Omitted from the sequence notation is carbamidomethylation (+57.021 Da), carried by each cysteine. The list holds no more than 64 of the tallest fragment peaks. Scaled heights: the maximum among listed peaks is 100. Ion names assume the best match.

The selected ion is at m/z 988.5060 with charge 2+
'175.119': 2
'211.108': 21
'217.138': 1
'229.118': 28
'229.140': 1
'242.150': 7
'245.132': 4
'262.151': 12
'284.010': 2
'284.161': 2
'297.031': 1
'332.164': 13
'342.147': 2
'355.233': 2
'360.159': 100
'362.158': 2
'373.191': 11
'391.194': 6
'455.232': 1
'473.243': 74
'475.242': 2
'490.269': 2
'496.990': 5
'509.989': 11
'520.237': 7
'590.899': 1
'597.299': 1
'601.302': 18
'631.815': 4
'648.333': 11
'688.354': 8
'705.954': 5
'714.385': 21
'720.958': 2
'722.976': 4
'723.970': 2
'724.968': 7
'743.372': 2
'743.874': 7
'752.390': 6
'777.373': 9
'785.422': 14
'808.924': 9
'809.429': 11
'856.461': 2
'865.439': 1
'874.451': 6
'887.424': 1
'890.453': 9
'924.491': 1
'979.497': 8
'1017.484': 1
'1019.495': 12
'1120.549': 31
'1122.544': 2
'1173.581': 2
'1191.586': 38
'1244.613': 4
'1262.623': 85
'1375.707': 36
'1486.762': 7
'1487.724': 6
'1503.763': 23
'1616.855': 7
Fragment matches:
* 175.12 = y1 +R
* 262.15 = y2 +S
* 391.19 = y3 +E
* 520.24 = y4 +E
* 648.33 = y5 +K
* 777.37 = y6 +E
* 890.45 = y7 +L
* 1019.50 = y8 +E
* 1120.55 = y9 +T
* 1191.59 = y10 +A
* 1262.62 = y11 +A
* 631.82 = y11^2+
* 1375.71 = y12 +I
* 688.35 = y12^2+
* 1503.76 = y13 +Q
* 752.39 = y13^2+
* 1616.86 = y14 +L
* 808.92 = y14^2+
* 874.45 = y15^2+ +M
* 229.12 = b2 +(+42.01)-SV
* 360.16 = b3 +M
* 473.24 = b4 +L
* 601.30 = b5 +Q
* 714.39 = b6 +I
* 785.42 = b7 +A
* 856.46 = b8 +A
* 1173.58 = y10-18
* 1244.61 = y11-18
* 743.87 = y13-17^2+
* 865.44 = y15-18^2+
* 211.11 = b2-18
* 342.15 = b3-18
* 455.23 = b4-18
* 332.16 = a3
* 979.50 = p-18^2+
* 217.14 = int(ML-28)
* 242.15 = int(LQ)
* 245.13 = int(ML)
* 355.23 = int(LQI)
* 373.19 = int(MLQ)
* 809.43 = y14^2+ iso1
What it could be:
1. (+42.01)-SVMLQIAATELEKEESR: 0.99
Calculated mass: 1974.9932 Da
Intensity explained: 91%
Cleavages seen: 15 of 16
Protein match: Troponin I, fast skeletal muscle (TNNI2, P48788)
Position in protein: 20-36
Taxon: Homo sapiens
Precursor neutral mass: 1974.997 Da
Residues the ladder does not order: S1-V2

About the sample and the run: Sample organism: Homo sapiens. Proteolytic enzyme: trypsin. Fragmentation mode: HCD.